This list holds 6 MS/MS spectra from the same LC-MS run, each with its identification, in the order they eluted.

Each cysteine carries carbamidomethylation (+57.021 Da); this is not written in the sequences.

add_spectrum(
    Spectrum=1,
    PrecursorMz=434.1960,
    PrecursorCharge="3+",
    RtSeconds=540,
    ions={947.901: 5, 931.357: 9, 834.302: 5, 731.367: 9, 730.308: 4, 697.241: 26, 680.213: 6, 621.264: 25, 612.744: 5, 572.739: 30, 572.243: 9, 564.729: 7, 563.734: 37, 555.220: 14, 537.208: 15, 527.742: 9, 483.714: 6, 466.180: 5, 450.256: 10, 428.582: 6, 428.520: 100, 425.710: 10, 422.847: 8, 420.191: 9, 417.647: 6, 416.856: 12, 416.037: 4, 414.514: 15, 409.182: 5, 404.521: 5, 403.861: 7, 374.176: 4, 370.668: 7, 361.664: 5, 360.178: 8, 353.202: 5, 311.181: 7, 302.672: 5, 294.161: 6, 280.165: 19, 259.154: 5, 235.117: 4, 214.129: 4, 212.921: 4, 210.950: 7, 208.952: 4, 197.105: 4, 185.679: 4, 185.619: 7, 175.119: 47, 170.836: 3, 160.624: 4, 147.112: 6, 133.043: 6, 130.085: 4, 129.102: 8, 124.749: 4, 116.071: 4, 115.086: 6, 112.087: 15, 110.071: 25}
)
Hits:
* RGRPHCSCDR 0.99
Molecular formula: C48H81N23O16S2
Monoisotopic mass: 1299.5673 Da
Error: -0.9 ppm
Backbone bonds with an ion: 7 of 9
Order not fixed by the main ion series: S7-D9
Peak annotations: 110.071 = immonium H | 112.087 = immonium R-NH3 | 133.043 = immonium C(cam) | 175.119 = y(1) | 185.619 = b(3)++ | 197.105 = b(2)-NH3 | 214.129 = b(2) | 235.117 = int(PH) | 294.161 = b(5)-NH3++ | 302.672 = b(5)++ | 311.181 = int(GRP) | 353.202 = b(3)-NH3 | 374.176 = b(6)-NH3++ | 417.647 = y(6)++ | 428.520 = precursor-NH3+++ | 450.256 = b(4)-NH3 | 466.180 = y(7)++ | 537.208 = y(4) | 555.220 = b(9)-NH3++ | 563.734 = b(9)++ | 572.739 = y(9)++ | 680.213 = y(5)-NH3 | 697.241 = y(5) | 834.302 = y(6) | 931.357 = y(7)

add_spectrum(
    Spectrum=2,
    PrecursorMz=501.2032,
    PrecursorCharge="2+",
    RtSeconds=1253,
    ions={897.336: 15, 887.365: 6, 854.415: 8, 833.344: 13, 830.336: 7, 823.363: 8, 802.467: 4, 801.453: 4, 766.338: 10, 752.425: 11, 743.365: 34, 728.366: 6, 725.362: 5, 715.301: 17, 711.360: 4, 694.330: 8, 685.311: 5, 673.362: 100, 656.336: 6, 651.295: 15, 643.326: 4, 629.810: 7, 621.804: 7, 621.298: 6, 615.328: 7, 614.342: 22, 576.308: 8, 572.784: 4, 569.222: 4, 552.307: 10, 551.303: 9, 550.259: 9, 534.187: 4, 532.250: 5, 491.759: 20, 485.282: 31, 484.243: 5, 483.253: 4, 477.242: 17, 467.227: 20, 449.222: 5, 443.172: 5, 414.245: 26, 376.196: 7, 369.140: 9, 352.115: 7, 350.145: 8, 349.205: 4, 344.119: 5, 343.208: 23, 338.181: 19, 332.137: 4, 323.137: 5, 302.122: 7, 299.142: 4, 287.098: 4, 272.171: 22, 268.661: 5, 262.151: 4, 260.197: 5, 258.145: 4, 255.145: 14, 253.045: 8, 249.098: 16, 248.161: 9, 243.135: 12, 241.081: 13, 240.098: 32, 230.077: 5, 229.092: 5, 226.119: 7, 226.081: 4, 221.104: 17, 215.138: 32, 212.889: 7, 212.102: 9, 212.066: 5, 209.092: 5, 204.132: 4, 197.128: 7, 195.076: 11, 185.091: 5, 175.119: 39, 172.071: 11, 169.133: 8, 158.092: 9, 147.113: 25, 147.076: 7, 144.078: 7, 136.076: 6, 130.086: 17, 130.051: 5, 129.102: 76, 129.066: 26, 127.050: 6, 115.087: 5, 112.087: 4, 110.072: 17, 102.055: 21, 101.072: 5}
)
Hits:
* NGDTM(+15.99)EYR 0.90
Molecular formula: C39H60N12O17S
Monoisotopic mass: 1000.3920 Da
Error: -0.2 ppm
Backbone bonds with an ion: 6 of 7
Order not fixed by the main ion series: T4-M5
Peak annotations: 102.055 = immonium E | 112.087 = immonium R-NH3 | 136.076 = immonium Y | 144.078 = a(2) | 158.092 = y(1)-NH3 | 172.071 = b(2) | 175.119 = y(1) | 287.098 = b(3) | 338.181 = y(2) | 467.227 = y(3) | 550.259 = y(4)-CH4SO | 715.301 = y(5) | 766.338 = y(6)-CH4SO | 823.363 = y(7)-CH4SO | 830.336 = y(6) | 887.365 = y(7)
Further peaks fit a co-eluting peptide: LENNDNKPVTNSR/3 at m/z 500.92, with 243.135 = b(2) | 262.151 = y(2) | 376.196 = y(3) | 477.242 = y(4) | 576.308 = y(5) | 673.362 = y(6) | 801.453 = y(7)

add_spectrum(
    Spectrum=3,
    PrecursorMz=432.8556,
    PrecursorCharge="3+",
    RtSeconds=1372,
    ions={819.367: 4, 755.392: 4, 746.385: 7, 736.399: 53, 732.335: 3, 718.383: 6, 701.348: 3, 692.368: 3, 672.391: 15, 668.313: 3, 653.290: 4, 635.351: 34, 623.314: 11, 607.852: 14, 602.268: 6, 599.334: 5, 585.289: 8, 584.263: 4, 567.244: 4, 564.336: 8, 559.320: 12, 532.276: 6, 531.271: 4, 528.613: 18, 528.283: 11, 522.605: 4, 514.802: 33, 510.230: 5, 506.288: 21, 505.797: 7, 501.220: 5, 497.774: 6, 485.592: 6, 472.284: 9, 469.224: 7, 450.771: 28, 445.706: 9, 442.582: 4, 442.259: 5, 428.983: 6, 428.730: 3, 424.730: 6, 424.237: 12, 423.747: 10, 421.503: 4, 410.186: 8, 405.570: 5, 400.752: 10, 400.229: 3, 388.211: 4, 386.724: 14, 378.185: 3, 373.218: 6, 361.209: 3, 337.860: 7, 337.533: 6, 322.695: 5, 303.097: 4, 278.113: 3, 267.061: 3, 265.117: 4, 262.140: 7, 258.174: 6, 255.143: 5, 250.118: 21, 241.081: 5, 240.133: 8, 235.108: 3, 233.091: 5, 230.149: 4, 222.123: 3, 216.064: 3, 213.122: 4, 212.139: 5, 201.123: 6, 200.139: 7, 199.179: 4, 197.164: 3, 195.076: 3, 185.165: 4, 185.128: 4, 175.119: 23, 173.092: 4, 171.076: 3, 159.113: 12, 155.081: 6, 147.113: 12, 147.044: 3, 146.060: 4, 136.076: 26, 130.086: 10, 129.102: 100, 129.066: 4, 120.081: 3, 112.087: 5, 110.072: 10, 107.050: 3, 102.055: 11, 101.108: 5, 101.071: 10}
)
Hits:
* NYEASM(+15.99)SHVDK 0.90
Molecular formula: C53H81N15O21S
Monoisotopic mass: 1295.5452 Da
Error: -0.2 ppm
Backbone bonds with an ion: 7 of 10
Order not fixed by the main ion series: N1-Y2, M6-H8
Peak annotations: 101.108 = immonium K | 102.055 = immonium E | 110.072 = immonium H | 129.102 = y(1)-H2O | 130.086 = y(1)-NH3 | 136.076 = immonium Y | 147.113 = y(1) | 250.118 = a(2) | 262.140 = y(2) | 278.113 = b(2) | 361.209 = y(3) | 410.186 = y(7)++ | 445.706 = y(8)++ | 501.220 = y(9)-H2O++ | 510.230 = y(9)++ | 732.335 = y(6) | 819.367 = y(7)

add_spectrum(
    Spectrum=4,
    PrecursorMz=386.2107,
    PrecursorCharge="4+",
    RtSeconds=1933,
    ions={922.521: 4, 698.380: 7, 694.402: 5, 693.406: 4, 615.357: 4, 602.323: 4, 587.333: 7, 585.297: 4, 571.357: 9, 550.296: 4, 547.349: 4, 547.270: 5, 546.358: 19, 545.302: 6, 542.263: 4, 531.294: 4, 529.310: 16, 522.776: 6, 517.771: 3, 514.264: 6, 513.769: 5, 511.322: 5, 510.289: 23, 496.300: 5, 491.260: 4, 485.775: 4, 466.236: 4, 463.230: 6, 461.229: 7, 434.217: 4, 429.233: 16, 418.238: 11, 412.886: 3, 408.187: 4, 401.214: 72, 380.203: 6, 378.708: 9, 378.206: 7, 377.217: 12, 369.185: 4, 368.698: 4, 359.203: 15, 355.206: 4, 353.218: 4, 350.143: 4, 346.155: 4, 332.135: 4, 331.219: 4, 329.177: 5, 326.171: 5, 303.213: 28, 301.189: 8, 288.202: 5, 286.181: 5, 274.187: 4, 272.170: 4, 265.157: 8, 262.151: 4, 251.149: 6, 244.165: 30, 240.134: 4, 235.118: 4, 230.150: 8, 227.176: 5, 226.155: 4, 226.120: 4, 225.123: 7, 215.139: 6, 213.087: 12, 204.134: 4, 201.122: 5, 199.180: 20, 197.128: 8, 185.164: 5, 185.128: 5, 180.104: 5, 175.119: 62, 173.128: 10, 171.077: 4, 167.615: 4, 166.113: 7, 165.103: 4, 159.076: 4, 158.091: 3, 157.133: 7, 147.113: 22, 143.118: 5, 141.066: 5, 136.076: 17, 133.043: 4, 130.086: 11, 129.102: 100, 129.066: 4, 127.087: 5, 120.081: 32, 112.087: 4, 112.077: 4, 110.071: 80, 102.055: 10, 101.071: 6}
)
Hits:
* KLHELTVM(+15.99)QDRR 0.98
Molecular formula: C64H112N22O20S
Monoisotopic mass: 1540.8144 Da
Error: -0.5 ppm
Backbone bonds with an ion: 6 of 11
Order not fixed by the main ion series: K1-L2, T6-D10
Peak annotations: 101.071 = immonium Q | 102.055 = immonium E | 110.071 = immonium H | 112.087 = immonium R-NH3 | 127.087 = b(3)+++ | 158.091 = y(1)-NH3 | 166.113 = y(2)++ | 175.119 = y(1) | 331.219 = y(2) | 429.233 = y(7)-CH4SO++ | 434.217 = y(10)+++ | 461.229 = y(7)++ | 485.775 = y(8)-CH4SO++ | 491.260 = b(4)-NH3 | 517.771 = y(8)++
Further peaks fit a co-eluting peptide: HPDIFKDKR/3 at m/z 385.88, with 235.118 = b(2) | 303.213 = y(2) | 350.143 = b(3) | 418.238 = y(3) | 463.230 = b(4) | 693.406 = y(5)

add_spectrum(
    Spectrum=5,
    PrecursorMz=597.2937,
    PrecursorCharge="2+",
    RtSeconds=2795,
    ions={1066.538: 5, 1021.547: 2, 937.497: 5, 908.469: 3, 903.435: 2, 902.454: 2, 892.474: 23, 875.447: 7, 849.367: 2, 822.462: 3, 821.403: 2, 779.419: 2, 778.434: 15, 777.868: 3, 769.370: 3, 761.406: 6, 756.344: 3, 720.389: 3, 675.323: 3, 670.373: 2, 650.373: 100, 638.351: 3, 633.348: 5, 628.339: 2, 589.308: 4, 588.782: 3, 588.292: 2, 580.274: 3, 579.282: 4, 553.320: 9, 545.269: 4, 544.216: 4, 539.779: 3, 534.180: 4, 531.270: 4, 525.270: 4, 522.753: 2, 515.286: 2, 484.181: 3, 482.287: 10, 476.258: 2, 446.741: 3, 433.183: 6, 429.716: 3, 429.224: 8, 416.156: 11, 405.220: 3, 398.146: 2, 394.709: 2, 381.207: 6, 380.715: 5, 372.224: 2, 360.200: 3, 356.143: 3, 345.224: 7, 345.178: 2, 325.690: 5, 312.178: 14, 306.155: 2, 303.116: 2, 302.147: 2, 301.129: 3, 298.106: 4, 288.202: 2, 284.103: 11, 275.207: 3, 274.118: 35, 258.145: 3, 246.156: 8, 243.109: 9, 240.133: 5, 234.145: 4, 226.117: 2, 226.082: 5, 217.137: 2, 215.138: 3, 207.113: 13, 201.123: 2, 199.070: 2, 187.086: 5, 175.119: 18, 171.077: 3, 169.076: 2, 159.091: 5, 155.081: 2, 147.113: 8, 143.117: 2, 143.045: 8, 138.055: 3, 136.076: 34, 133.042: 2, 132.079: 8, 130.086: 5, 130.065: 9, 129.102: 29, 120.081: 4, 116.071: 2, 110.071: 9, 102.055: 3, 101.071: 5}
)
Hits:
* DWNQPAHVAR 0.99
Molecular formula: C52H76N18O15
Monoisotopic mass: 1192.5738 Da
Error: -0.8 ppm
Backbone bonds with an ion: 9 of 9
Order not fixed by the main ion series: none
Peak annotations: 101.071 = immonium Q | 110.071 = immonium H | 159.091 = immonium W | 175.119 = y(1) | 226.117 = int(QP) | 243.109 = int(NQ) | 246.156 = y(2) | 274.118 = a(2) | 284.103 = b(2)-H2O | 301.129 = int(WN) | 306.155 = int(PAH) | 325.690 = y(6)++ | 345.224 = y(3) | 381.207 = y(7)-NH3++ | 398.146 = b(3)-H2O | 416.156 = b(3) | 446.741 = y(8)++ | 476.258 = int(PAHVA) | 482.287 = y(4) | 531.270 = y(9)-NH3++ | 539.779 = y(9)++ | 544.216 = b(4) | 553.320 = y(5) | 588.292 = precursor-H2O++ | 588.782 = precursor-NH3++ | 633.348 = y(6)-NH3 | 650.373 = y(6) | 761.406 = y(7)-NH3 | 778.434 = y(7) | 849.367 = b(7) | 875.447 = y(8)-NH3 | 892.474 = y(8)
Further peaks fit a co-eluting peptide: KEDALLYQSK/2 at m/z 597.82, with 147.113 = y(1) | 234.145 = y(2) | 258.145 = b(2) | 525.270 = y(4) | 638.351 = y(5) | 670.373 = b(6) | 937.497 = y(8) | 1066.538 = y(9)

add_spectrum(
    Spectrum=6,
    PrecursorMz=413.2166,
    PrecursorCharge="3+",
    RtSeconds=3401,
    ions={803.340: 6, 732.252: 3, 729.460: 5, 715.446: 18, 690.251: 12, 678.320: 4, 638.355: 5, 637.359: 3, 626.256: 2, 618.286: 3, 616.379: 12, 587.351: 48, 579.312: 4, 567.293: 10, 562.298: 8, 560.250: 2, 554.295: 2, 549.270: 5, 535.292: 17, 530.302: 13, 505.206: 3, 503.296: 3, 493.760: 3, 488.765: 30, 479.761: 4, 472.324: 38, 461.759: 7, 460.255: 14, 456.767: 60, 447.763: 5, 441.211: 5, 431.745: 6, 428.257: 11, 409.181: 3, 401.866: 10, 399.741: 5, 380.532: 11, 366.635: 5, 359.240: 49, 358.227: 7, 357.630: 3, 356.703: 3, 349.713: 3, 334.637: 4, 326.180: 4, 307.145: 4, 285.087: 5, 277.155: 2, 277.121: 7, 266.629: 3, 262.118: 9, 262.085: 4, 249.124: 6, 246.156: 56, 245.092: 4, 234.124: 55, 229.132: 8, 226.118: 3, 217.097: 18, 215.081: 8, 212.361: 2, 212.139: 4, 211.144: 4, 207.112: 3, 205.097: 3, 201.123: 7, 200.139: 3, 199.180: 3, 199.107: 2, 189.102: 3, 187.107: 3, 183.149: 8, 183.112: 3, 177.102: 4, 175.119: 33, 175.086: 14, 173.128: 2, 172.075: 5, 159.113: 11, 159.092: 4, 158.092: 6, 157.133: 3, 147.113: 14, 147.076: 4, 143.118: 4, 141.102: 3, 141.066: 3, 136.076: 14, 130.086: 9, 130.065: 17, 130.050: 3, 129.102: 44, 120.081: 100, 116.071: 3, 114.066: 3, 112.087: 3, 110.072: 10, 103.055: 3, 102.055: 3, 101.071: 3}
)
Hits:
* NFGGM(+15.99)KDLIAR 0.99
Molecular formula: C53H88N16O16S
Monoisotopic mass: 1236.6285 Da
Error: -0.4 ppm
Backbone bonds with an ion: 10 of 10
Order not fixed by the main ion series: none
Peak annotations: 112.087 = immonium R-NH3 | 120.081 = immonium F | 158.092 = y(1)-NH3 | 175.119 = y(1) | 177.102 = int(FG-CO) | 205.097 = int(FG) | 229.132 = y(2)-NH3 | 234.124 = a(2) | 245.092 = b(2)-NH3 | 246.156 = y(2) | 262.085 = int(GGM(+15.99)) | 262.118 = b(2) | 326.180 = y(9)+++ | 349.713 = y(6)-NH3++ | 358.227 = y(6)++ | 359.240 = y(3) | 428.257 = y(8)-CH4SO++ | 431.745 = y(7)++ | 456.767 = y(9)-CH4SO++ | 460.255 = y(8)++ | 472.324 = y(4) | 479.761 = y(9)-H2O++ | 488.765 = y(9)++ | 530.302 = y(10)-CH4SO++ | 562.298 = y(10)++ | 587.351 = y(5) | 715.446 = y(6)

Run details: Derived from Mus musculus. Protein digestion was performed with trypsin.